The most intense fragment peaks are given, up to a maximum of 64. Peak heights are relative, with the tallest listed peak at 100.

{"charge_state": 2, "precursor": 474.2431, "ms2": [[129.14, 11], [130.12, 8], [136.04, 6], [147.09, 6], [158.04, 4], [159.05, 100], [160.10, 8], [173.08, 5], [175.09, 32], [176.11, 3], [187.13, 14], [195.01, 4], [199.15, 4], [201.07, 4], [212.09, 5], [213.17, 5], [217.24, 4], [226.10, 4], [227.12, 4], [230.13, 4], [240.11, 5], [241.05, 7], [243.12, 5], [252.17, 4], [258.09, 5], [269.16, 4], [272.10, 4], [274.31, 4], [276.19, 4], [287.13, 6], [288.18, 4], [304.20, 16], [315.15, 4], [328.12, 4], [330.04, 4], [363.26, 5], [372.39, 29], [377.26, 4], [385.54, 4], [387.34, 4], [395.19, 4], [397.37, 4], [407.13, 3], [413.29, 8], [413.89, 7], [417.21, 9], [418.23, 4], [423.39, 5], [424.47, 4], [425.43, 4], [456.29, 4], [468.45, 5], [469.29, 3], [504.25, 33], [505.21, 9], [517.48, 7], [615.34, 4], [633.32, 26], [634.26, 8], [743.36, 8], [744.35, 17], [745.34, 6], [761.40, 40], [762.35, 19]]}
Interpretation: DASK(ac)SLER (favoured)
Neutral mass: 946.472 Da
Peak annotations:
- 158.04: y1-NH3
- 159.05: a2
- 175.09: y1
- 187.13: b2
- 287.13: y2-NH3
- 304.20: y2
- 372.39: y6-H2O^2
- 417.21: y3
- 418.23: y3 13C
- 504.25: y4
- 505.21: y4 13C
- 743.36: y6-H2O
- 744.35: y6-NH3
- 761.40: y6
- 762.35: y6 13C

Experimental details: Taxonomy: Mus musculus. Instrument used: Orbitrap Fusion Lumos. Fragments were measured at unit resolution, so match them within 0.5 m/z.